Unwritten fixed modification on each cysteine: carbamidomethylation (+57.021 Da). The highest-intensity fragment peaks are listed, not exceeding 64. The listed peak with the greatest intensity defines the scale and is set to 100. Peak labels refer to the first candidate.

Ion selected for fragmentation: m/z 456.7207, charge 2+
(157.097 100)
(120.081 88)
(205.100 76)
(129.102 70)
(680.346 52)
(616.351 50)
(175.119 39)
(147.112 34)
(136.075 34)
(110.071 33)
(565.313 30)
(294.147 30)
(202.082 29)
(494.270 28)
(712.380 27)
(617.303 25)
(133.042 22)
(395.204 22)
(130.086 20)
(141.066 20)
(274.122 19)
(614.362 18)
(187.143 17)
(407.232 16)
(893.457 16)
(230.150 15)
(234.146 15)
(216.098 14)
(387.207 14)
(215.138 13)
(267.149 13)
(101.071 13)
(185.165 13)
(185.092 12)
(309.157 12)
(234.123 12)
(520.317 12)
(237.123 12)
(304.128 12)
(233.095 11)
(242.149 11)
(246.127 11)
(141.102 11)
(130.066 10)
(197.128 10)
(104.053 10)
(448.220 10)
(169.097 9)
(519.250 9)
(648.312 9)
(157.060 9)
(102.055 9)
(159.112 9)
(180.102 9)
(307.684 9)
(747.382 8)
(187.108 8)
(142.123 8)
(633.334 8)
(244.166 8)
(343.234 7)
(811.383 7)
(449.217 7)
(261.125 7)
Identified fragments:
m/z 147.112: y1+ +K
m/z 294.147: y2+ +M[+15.9949]
m/z 407.232: y3+ +I
m/z 520.317: y4+ +L
m/z 680.346: y5+ +C
m/z 811.383: y6+ +M
m/z 233.095: b2+ +TM
m/z 129.102: y1-H2O+
m/z 130.086: y1-NH3+
m/z 230.150: y2-CH4SO+
m/z 343.234: y3-CH4SO+
m/z 616.351: y5-CH4SO+
m/z 205.100: a2+
m/z 387.207: int. CLI
m/z 104.053: M immonium
m/z 133.042: C(cam) immonium
Possible identities:
* TMCLIM[+15.9949]K (very high)
Modifications: oxidation on M6 | Calculated mass: 911.4279 Da | Mass error: -1.1 ppm | Cleavages seen: 6 of 6 | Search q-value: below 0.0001 | Protein: Sulfide:quinone oxidoreductase, mitochondrial (Sqor, Q9R112) | Organism: Mus musculus | Residues the ladder does not order: none

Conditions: The sample comes from Mus musculus. Sample details: genotype: wild type; material: lung; extract: integral membrane fraction (carbonate-extracted); time: adult. Peptides were generated by digestion with trypsin.